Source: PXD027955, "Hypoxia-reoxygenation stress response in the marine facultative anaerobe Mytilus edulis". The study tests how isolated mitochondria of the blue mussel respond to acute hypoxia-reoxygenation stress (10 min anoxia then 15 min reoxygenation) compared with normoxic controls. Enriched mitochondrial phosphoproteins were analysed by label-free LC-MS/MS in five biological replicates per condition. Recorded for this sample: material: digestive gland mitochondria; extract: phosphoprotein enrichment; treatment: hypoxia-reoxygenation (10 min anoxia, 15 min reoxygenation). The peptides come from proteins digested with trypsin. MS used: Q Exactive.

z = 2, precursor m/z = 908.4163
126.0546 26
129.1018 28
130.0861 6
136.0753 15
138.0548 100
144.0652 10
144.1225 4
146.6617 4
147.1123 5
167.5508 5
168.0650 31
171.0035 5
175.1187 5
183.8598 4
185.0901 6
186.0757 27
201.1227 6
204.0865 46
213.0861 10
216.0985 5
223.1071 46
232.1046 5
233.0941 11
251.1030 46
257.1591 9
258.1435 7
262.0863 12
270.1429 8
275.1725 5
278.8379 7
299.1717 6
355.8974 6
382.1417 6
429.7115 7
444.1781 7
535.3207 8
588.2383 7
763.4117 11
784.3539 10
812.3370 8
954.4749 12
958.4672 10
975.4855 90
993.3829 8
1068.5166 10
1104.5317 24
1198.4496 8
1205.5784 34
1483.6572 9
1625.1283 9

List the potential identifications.
SYMTQTEPDNNFLQK (firm, 99%)

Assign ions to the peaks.
129.1018 [y1-H2O] | 130.0861 [y1-NH3] | 136.0753 [Y immonium] | 147.1123 [y1] | 185.0901 [int PD-CO] | 213.0861 [int PD] | 223.1071 [a2] | 233.0941 [b2-H2O] | 251.1030 [b2] | 257.1591 [y2-H2O] | 258.1435 [y2-NH3] | 275.1725 [y2] | 382.1417 [b3] | 535.3207 [y4] | 588.2383 [int PDNNF] | 763.4117 [y6] | 958.4672 [y8-NH3] | 975.4855 [y8] | 1104.5317 [y9] | 1205.5784 [y10]